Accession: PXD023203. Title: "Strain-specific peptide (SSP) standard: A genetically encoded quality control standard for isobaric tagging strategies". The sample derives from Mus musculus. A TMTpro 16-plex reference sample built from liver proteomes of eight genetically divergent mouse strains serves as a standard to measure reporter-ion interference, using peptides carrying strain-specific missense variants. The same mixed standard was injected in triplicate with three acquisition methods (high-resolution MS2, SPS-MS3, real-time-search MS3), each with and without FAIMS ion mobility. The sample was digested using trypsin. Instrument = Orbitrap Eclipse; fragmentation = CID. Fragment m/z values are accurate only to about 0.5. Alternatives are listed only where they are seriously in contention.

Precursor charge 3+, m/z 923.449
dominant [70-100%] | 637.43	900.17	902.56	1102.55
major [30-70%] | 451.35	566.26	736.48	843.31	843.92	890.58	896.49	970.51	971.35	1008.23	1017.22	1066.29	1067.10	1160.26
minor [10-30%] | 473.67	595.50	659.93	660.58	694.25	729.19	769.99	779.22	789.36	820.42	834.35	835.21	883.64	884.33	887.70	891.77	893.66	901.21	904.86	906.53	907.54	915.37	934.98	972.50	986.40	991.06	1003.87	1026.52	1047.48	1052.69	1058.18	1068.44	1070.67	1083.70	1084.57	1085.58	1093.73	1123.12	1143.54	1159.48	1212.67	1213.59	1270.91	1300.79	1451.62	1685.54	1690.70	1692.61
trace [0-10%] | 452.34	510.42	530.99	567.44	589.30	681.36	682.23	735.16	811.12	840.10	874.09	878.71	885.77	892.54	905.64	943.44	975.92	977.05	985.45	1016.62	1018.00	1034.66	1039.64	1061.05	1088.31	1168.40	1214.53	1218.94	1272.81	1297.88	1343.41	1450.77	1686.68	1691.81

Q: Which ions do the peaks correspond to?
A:
* 451.35 = y1+
* 530.99 = b6++
* 566.26 = y2+
* 567.44 = y2+ iso1
* 589.30 = b2+
* 595.50 = b7++
* 637.43 = y3+
* 659.93 = b8++
* 736.48 = y4+
* 769.99 = b10-H2O++
* 779.22 = b10++
* 834.35 = b11-H2O++
* 843.31 = b11++
* 883.64 = y5+
* 900.17 = b12++
* 943.44 = b13++
* 970.51 = y6+
* 1017.22 = b14++
* 1066.29 = b15++
* 1083.70 = y7+
* 1159.48 = b17++ or y17++
* 1212.67 = y8+
* 1213.59 = y8+ iso1
* 1450.77 = y10+

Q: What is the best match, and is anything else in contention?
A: (tmtpro)-FHTVRDEEC(triox)SELSM(ox)VADK(tmtpro) (confidence 90%)